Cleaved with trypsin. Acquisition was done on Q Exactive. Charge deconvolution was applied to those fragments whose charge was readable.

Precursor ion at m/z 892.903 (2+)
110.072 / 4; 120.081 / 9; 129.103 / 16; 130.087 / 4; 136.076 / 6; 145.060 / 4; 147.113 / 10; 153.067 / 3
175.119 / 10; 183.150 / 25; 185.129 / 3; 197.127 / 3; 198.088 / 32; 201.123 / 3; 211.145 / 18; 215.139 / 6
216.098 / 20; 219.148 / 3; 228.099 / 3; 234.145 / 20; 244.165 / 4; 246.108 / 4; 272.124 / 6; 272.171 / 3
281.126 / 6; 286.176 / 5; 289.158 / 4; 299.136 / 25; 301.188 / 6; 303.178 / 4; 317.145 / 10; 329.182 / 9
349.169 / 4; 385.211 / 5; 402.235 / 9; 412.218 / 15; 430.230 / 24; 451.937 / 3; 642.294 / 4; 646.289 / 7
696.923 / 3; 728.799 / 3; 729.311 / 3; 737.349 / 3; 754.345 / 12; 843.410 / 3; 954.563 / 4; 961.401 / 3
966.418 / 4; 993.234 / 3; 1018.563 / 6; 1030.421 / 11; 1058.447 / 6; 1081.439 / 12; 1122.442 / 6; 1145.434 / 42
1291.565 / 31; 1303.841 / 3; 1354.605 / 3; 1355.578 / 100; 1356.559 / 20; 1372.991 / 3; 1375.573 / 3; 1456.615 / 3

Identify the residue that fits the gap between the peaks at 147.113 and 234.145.
Spacing 87.032 -> serine (S), residue mass 87.032.

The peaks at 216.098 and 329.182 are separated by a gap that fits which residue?
Measured gap 113.084 versus residue mass 113.084: a match to leucine or isoleucine (L/I).

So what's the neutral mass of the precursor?
M = (m/z − 1.00728) × 2 = 1783.791 Da.

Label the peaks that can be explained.
1355.578 = y12 | 1145.434 = y10 | 198.088 = b3-H2O | 183.150 = internal PI-CO | 430.230 = b5 | 234.145 = y2 | 216.098 = b3 | 211.145 = internal PI | 129.103 = y1-H2O | 412.218 = b5-H2O | 754.345 = y7 | 1081.439 = y10-CH4SO | 1030.421 = y9 | 147.113 = y1 | 329.182 = b4 | 402.235 = a5 | 120.081 = F immonium | 301.188 = a4 | 215.139 = internal LT | 286.176 = internal ALT | 966.418 = y9-CH4SO | 130.087 = y1-NH3 | 349.169 = y3 | 145.060 = b2 | 1456.615 = y13 | 185.129 = internal AL | 197.127 = internal LT-H2O

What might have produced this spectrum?
* GSALTPIS(fo)M(ox)ESGNFDSK	high

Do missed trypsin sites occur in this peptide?
It has none.

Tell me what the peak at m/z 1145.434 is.
The annotation at m/z 1145.434 is y10, which stands for the last 10 residues (SMESGNFDSK), charge 1+.